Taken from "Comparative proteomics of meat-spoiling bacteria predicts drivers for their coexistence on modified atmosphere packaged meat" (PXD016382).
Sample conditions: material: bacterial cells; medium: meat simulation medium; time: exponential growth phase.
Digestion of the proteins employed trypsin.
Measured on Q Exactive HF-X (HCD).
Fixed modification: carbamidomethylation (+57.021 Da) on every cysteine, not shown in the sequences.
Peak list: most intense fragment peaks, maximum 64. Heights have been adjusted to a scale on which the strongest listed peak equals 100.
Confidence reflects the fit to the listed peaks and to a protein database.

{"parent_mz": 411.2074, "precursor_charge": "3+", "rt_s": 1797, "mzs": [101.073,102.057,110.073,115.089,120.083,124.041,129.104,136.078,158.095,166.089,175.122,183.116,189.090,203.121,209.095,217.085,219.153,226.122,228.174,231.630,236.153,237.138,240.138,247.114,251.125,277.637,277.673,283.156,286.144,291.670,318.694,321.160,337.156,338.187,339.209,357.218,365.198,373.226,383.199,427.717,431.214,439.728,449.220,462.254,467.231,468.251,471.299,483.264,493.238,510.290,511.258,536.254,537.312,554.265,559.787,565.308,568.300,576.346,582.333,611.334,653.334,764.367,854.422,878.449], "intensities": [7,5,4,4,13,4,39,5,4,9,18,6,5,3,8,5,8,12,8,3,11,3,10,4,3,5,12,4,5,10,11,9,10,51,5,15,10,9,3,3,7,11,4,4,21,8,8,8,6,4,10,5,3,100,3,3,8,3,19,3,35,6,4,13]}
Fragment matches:
y1 +R: 175.122
y3 +PT: 373.226
y4 +H: 510.290
y5 +T: 611.334
y7 +DQ: 854.422
y7(2+): 427.717
y8(2+) +M: 493.238
y1-NH3: 158.095
a2: 219.153
imm Q: 101.073
imm H: 110.073
imm F: 120.083
Call: VFMDQTHPTR
Posterior probability: 0.90
Alternative assignments: none
Elemental formula: C53H82N16O16S; Monoisotopic mass: 1230.5815 Da; Mass error: +15.3 ppm; Explained intensity: 13%; Bond coverage: 6 of 9; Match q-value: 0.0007; Protein match: DUF979 domain-containing protein (CKN69_03565, A0A2R7ZTM1); Location: 27-36; Precursor neutral mass: 1230.600 Da